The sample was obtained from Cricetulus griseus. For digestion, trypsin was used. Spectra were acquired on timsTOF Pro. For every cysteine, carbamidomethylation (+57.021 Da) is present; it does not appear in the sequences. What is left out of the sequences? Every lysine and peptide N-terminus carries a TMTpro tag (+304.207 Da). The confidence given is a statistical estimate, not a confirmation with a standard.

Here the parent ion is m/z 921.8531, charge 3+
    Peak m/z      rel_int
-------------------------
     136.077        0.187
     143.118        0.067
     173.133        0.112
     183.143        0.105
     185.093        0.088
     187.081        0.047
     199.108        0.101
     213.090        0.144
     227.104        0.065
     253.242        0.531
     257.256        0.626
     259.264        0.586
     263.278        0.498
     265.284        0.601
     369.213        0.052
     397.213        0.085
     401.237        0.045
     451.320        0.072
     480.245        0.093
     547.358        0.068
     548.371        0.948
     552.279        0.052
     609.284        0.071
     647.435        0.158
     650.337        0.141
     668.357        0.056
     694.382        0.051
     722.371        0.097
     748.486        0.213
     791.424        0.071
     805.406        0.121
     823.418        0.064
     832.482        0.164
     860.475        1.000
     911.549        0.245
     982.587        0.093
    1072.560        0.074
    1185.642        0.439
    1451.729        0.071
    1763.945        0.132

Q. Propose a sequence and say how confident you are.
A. NSSGPIPDLPEGITVAYTVPK
Est. probability: 0.99

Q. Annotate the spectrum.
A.
| m/z | ion |
|---|---|
| 136.08 | Y immonium |
| 199.11 | PE-CO internal |
| 227.10 | PE internal |
| 451.32 | y1 |
| 548.37 | y2 |
| 609.28 | PDLPEG internal |
| 647.44 | y3 |
| 650.34 | b4 |
| 748.49 | y4 |
| 832.48 | a6 |
| 860.48 | b6 |
| 911.55 | y5 |
| 982.59 | y6 |
| 1072.56 | b8 |
| 1185.64 | b9 |
| 1451.73 | b12-NH3 |
| 1763.95 | b15-H2O |

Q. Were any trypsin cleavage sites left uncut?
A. It has none.

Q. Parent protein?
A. Ubiquitin-like modifier-activating enzyme 5 (Uba5, A0A8C2LQ16), residues 351 to 371; the same sequence is also encoded elsewhere (other genes: 1).

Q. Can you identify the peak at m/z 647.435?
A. That peak, m/z 647.435, is y3: the last 3 residues (VPK), charge 1+.